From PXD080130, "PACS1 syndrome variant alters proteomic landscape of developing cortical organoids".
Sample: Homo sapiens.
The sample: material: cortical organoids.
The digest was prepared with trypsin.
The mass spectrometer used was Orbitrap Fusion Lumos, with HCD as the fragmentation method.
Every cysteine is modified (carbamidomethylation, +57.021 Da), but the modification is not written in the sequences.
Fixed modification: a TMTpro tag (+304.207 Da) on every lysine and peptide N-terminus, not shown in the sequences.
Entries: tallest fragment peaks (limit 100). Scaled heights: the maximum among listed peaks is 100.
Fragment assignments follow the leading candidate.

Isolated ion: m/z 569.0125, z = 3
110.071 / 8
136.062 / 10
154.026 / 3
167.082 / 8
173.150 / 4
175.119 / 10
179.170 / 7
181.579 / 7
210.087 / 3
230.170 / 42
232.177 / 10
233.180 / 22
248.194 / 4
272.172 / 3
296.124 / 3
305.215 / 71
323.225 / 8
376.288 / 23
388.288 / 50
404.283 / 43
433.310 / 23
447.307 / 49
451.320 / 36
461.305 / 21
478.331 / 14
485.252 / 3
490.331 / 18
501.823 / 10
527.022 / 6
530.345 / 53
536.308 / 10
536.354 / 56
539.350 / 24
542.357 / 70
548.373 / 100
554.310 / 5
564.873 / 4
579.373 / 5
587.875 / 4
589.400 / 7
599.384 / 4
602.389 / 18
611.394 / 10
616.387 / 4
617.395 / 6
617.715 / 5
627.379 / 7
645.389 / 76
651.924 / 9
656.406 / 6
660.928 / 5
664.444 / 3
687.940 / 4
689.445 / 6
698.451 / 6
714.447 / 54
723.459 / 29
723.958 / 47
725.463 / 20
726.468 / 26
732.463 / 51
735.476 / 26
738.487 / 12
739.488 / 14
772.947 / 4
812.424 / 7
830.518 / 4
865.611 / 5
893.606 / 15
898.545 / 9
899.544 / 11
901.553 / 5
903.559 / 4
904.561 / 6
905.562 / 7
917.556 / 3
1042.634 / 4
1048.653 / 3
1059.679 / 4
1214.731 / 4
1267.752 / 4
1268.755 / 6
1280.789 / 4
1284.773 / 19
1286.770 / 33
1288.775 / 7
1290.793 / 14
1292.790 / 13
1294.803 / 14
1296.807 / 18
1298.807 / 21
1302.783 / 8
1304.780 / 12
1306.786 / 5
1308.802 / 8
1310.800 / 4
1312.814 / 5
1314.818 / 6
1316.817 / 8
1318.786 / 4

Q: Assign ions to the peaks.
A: 451.320 [y1 +K]; 548.373 [y2 +P]; 812.424 [y4 +PS[Phospho]]; 404.283 [b1 +V]; 461.305 [b2 +G]; 893.606 [b3 +K]; 447.307 [b3(2+)]; 617.395 [y3-98]; 714.447 [y4-98]; 602.389 [y6-98(2+)]; 1059.679 [b5-98]; 530.345 [b5-98(2+)]; 376.288 [a1]; 433.310 [a2]; 865.611 [a3]; 536.354 [prec-98(3+)]; 305.215 [intact tag]

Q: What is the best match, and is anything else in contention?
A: VGKPS[Phospho]PK (99%)

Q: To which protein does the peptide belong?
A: Retinoic acid-induced protein 1 (RAI1, Q7Z5J4), residues 1098 to 1104.

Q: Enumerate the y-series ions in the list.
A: y1, y2 and y4.

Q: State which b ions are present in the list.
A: b1, b2 and b3.

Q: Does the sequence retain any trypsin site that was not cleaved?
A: No missed sites.